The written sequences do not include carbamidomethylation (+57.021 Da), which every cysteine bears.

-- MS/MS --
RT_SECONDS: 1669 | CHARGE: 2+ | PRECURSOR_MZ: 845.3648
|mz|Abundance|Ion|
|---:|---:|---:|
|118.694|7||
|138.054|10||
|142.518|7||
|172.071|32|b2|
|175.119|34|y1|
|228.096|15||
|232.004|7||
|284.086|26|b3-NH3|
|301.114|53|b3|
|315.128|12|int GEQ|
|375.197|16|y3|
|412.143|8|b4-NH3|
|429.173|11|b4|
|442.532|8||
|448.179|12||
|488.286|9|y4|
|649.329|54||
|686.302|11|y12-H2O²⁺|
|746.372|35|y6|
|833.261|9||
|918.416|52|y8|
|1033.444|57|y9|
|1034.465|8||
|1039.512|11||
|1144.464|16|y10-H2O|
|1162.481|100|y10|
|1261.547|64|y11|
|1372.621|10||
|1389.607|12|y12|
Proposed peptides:
1. NGEQVEDGDEELAER (confident)
PTMs: none | Elemental formula: C66H104N20O32 | Theoretical neutral mass: 1688.7126 Da | Neutral mass: 1688.715 Da | Residues the ladder does not order: N1-G2, G8-D9, A13-E14

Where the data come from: Species sampled: Toxoplasma gondii GT1. Proteins were proteolysed with trypsin. These spectra were measured on Q Exactive Plus.